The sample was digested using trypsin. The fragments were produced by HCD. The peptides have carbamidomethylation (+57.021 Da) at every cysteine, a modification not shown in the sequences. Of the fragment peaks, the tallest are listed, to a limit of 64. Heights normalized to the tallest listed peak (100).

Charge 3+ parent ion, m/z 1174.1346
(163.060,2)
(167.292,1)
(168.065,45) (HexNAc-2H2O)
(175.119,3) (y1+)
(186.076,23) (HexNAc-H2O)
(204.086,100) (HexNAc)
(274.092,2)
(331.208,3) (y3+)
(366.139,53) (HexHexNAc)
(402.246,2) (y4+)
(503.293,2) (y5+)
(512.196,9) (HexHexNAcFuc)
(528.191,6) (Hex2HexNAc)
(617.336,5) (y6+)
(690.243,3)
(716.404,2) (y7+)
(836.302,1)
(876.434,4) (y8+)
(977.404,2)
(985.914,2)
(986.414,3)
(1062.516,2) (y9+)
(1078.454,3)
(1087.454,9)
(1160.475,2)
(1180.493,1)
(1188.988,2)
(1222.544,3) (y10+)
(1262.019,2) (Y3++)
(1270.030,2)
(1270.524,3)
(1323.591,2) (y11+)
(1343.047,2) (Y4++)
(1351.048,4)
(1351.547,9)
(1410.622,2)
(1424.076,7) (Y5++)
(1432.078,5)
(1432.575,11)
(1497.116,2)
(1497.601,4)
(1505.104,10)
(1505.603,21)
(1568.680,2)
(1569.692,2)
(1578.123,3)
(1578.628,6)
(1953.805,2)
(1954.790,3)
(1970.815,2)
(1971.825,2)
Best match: QCN(HexNAc3Hex5Fuc1)GTATCWCVNTAGVR
Reliability: 90%
Mods: an N-glycan of composition HexNAc3Hex5Fuc1 on N3
Chemical formula: C137H222N30O71S3
Intensity explained: 68%
Cleavages seen: 10 of 16
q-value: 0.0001
Precursor neutral mass: 3519.382 Da
Order taken from the database: Q1-A6, G15-V16